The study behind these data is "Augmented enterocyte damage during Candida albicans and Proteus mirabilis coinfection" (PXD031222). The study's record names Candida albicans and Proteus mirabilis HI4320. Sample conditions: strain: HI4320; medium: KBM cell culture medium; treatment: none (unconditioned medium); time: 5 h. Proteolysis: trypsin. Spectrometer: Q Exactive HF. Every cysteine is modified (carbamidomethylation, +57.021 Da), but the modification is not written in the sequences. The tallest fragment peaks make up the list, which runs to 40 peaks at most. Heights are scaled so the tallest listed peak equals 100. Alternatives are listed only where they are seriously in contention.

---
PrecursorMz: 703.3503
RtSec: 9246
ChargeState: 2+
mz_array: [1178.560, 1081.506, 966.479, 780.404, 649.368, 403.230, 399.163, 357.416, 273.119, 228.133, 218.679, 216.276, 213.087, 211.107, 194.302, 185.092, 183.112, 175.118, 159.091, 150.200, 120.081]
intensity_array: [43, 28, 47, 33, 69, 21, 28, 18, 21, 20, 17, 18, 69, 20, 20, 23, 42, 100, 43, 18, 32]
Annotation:
175.12: y1
403.23: y3
649.37: y5
780.40: y6
966.48: y7
1081.51: y8
1178.56: y9
228.13: b2
273.12: y2-NH3
211.11: b2-NH3
185.09: internal PD-CO
213.09: internal PD
399.16: internal PDW
120.08: imm. F
159.09: imm. W
Suggested sequence: LNPDWMFVIDR
Conf.: firm
Not ruled out: none close
Modified residues: none; Explained intensity: 82%; Bonds covered: 7 of 10; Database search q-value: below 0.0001; Protein match: Iron ABC transporter, substrate-binding protein (PMI2957, B4EZW8); Species: Proteus mirabilis; Precursor neutral mass: 1404.686 Da; Residues whose order the peaks leave open: L1-N2, F7-V8, I9-D10